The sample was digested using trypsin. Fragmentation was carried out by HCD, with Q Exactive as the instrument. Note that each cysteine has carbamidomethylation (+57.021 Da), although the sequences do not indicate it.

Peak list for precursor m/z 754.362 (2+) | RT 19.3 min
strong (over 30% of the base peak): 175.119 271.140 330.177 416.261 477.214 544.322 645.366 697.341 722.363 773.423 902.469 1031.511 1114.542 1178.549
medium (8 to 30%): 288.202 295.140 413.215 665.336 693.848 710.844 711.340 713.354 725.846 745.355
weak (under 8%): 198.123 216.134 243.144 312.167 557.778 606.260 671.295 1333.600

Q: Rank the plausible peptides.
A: SK(+114.04)M(+15.99)EEQTQQIR (confidence 99%)

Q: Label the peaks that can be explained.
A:
m/z 175.12: y1
m/z 288.20: y2
m/z 312.17: b2-H2O
m/z 330.18: b2
m/z 413.22: b3-CH4SO
m/z 416.26: y3
m/z 477.21: b3
m/z 544.32: y4
m/z 606.26: b4
m/z 645.37: y5
m/z 671.30: b5-CH4SO
m/z 710.84: y10 2+
m/z 711.34: y10 2+ isotope
m/z 722.36: p-CH4SO 2+
m/z 745.36: p-H2O 2+
m/z 773.42: y6
m/z 902.47: y7
m/z 1031.51: y8
m/z 1114.54: y9-CH4SO
m/z 1178.55: y9
m/z 1333.60: b10

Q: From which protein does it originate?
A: Apolipoprotein E (Apoe, P08226), residues 251 to 261.

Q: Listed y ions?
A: y1, y2, y3, y4, y5, y6, y7, y8, y9 and y10.

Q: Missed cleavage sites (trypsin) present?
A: None.

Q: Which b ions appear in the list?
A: b2, b3, b4 and b10.